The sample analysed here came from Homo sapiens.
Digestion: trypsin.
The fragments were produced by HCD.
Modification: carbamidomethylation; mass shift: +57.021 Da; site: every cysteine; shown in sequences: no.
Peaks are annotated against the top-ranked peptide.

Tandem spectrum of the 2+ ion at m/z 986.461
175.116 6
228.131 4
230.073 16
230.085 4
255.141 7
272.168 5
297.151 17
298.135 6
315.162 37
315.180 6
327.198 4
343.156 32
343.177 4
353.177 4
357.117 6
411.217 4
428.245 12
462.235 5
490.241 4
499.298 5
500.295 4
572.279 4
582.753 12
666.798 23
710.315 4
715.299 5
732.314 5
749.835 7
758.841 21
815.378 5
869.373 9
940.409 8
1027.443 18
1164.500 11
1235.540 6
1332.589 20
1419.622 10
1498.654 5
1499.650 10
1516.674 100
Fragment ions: int PSPAH (490.241); y4 (572.279); y9 2+ (582.753); y11 2+ (666.798); y12 2+ (710.315); y5 (732.314); y13-H2O 2+ (749.835); y13 2+ (758.841); y14 2+ (815.378); y6 (869.373); y7 (940.409); y8 (1027.443); y9 (1164.500); y10 (1235.540); y11 (1332.589); y12 (1419.622); y13-H2O (1498.654); y13-NH3 (1499.650); y13 (1516.674)
First choice: GN(deam)GLIPSPAHSAHCSFYR
Confidence in the match: very high
Mods: deamidation on N2; Molecular formula: C86H126N26O26S; Calculated monoisotopic mass: 1970.9057 Da; Matched intensity: 59%; Protein: Serine/threonine-protein kinase DCLK2 (DCLK2, Q8N568); Location: 41-58; Measured neutral mass: 1970.907 Da